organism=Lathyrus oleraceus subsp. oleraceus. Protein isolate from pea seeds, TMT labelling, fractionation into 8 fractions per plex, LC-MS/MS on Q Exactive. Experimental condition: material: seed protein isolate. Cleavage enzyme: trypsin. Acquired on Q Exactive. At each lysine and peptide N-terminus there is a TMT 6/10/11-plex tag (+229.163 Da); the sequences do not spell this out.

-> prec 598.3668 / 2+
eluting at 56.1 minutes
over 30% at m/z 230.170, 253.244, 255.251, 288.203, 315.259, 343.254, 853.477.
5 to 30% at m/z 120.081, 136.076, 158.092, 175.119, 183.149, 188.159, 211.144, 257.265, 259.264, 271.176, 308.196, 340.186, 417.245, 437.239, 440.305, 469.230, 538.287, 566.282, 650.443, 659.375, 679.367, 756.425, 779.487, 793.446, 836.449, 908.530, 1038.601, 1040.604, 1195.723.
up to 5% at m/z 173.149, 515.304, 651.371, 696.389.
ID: LPPLEEIR, confident
Calculated monoisotopic mass: 1194.7175 Da
Precursor mass error: +1.3 ppm
Bonds covered: 7 of 7
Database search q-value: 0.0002
Peak assignments:
175.119  y1
288.203  y2
417.245  y3
659.375  y5
756.425  y6
853.477  y7
343.254  b1
440.305  b2
650.443  b4
779.487  b5
908.530  b6
158.092  y1-NH3
271.176  y2-NH3
836.449  y7-NH3
315.259  a1
1195.723  p
183.149  internal PL-CO
211.144  internal PL
308.196  internal PPL
340.186  internal PLE
437.239  internal PPLE
469.230  internal PLEE
566.282  internal PPLEE
679.367  internal PPLEEI
230.170  cleaved tag